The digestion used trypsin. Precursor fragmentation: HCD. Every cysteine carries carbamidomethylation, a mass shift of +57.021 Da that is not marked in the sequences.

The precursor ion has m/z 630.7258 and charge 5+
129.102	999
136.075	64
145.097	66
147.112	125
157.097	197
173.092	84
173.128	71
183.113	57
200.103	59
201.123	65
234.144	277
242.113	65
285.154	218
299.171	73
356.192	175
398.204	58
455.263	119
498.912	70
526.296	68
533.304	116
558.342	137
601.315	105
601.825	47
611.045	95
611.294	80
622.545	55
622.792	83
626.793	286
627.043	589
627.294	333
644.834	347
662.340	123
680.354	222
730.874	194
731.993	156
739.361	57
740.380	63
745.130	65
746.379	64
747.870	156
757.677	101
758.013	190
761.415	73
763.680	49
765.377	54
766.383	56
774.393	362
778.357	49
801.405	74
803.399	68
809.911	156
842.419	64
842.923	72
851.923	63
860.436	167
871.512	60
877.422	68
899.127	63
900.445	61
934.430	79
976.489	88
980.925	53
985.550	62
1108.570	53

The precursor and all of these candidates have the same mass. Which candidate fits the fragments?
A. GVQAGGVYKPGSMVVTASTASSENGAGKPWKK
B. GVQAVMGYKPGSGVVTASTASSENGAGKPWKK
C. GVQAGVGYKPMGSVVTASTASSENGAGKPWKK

B (GVQAVMGYKPGSGVVTASTASSENGAGKPWKK).

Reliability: almost certain, 99%
Fragment annotation: 129.102 a2, 136.075 imm(Y), 145.097 internal TA-CO, 147.112 y1, 157.097 b2, 173.092 internal TA, 173.128 internal VT-CO, 183.113 internal VT-H2O, 200.103 internal QA, 201.123 internal VT, 242.113 internal PGS, 285.154 b3, 299.171 internal VQA, 356.192 b4, 398.204 internal PGSGV, 455.263 b5, 558.342 y4, 601.315 y11^2+, 644.834 y12^2+, 680.354 y13^2+, 730.874 y14^2+, 774.393 y15^2+, 801.405 y16-NH3^2+, 809.911 y16^2+, 851.923 y17-NH3^2+, 860.436 y17^2+, 871.512 y8, 899.127 y27^3+, 985.550 y9, 1108.570 y23^2+